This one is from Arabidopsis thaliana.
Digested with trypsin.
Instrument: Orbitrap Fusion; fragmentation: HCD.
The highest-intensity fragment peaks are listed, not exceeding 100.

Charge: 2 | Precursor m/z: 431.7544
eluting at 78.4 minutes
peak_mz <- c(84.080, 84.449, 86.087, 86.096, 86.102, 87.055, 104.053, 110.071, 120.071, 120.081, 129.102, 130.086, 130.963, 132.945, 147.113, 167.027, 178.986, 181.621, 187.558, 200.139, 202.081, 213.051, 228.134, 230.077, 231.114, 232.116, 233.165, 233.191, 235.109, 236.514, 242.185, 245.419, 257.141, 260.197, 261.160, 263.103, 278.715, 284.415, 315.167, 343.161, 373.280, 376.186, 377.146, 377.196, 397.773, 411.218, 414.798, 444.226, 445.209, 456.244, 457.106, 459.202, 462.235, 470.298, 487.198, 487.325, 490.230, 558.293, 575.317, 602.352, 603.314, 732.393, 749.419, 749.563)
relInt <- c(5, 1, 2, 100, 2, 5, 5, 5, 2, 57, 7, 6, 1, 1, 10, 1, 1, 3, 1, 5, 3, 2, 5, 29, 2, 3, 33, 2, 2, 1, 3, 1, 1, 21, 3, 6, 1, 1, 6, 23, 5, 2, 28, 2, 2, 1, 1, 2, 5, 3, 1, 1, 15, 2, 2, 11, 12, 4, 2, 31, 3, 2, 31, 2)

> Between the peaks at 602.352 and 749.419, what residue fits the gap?
Observed 147.067, residue mass 147.068, matched to phenylalanine (F).

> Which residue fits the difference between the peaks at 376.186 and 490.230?
The gap amounts to 114.044; the matching residue is asparagine (N) at residue mass 114.043.

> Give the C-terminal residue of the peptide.
Lysine (K)

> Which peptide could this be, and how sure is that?
1. LFDNILK (99%)

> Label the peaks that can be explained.
imm(L/I) 86.096, imm(F) 120.081, a2 233.165, y5 602.352, y6 749.419, DN internal 230.077, FDN internal 377.146, DNI internal 343.161, y2 260.197, a4 462.235, b4 490.230, y4 487.325, y1 147.113, y1-18 129.102, y1-17 130.086, FD internal 263.103, y3 373.280, imm(K-17) 84.080, NI-28 internal 200.139, NI internal 228.134, imm(N) 87.055, b5 603.314, y2-18 242.185, b2 261.160, DNIL internal 456.244, DN-28 internal 202.081, b3 376.186, a5 575.317, y4-17 470.298, FD-28 internal 235.109, y6-17 732.393

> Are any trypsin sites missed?
No missed sites.

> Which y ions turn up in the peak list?
y1, y2, y3, y4, y5 and y6.

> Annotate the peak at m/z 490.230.
m/z 490.230: b4, the first 4 residues (LFDN), charge 1+.